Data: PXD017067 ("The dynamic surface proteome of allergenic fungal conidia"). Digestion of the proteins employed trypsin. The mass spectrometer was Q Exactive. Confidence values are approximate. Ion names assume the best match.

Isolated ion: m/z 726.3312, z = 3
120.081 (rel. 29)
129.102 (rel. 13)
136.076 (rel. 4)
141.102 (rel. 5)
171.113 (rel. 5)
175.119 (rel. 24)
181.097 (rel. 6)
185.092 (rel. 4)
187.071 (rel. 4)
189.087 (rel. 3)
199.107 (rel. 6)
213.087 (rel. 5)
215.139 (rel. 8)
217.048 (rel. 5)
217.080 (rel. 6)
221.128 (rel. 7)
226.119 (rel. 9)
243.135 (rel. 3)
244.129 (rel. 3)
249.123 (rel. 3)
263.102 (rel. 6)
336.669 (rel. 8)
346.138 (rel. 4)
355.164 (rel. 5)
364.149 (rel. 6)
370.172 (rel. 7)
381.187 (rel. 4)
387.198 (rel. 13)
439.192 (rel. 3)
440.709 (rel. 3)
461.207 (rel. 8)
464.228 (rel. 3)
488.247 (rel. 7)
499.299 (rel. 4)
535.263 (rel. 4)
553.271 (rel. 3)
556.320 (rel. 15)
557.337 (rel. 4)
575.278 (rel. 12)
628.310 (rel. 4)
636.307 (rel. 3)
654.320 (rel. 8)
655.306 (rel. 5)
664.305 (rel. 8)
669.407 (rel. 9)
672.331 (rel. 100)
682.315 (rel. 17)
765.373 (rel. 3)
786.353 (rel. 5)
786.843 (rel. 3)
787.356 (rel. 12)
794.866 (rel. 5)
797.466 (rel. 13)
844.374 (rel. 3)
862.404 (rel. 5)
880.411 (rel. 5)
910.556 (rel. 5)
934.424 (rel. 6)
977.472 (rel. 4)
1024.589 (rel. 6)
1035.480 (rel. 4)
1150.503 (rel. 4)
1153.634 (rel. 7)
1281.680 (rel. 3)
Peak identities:
m/z 120.081: imm(F)
m/z 171.113: internal PT-28
m/z 175.119: y(1)
m/z 181.097: internal PT-18
m/z 185.092: internal PS
m/z 189.087: internal ST
m/z 199.107: internal PT
m/z 213.087: internal DP
m/z 217.080: internal DT
m/z 221.128: internal TF-28
m/z 226.119: b(2)-18
m/z 244.129: b(2)
m/z 249.123: internal TF
m/z 263.102: internal FD
m/z 336.669: y(6)^2
m/z 346.138: internal TFD-18
m/z 364.149: internal TFD
m/z 370.172: y(3)-17
m/z 381.187: b(3)
m/z 387.198: y(3)
m/z 439.192: internal HTAE
m/z 440.709: b(8)^2
m/z 464.228: b(4)-18
m/z 488.247: y(4)
m/z 535.263: b(5)-18
m/z 553.271: b(5)
m/z 575.278: y(5)
m/z 654.320: y(6)-18
m/z 655.306: y(6)-17
m/z 664.305: b(6)-18
m/z 672.331: y(6)
m/z 682.315: b(6)
m/z 787.356: y(7)
m/z 862.404: b(8)-18
m/z 880.411: b(8)
m/z 934.424: y(8)
m/z 1035.480: y(9)
m/z 1150.503: y(10)
Putative peptide: KDHTAEPTFDTFDPSTPDR (very high)
Chemical formula: C94H137N25O35 | Calculated mass: 2175.9709 Da | Precursor error: +0.4 ppm | Explained intensity: 71% | Bonds covered: 14 of 18 | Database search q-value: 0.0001 | Specificity: one end was not made by the enzyme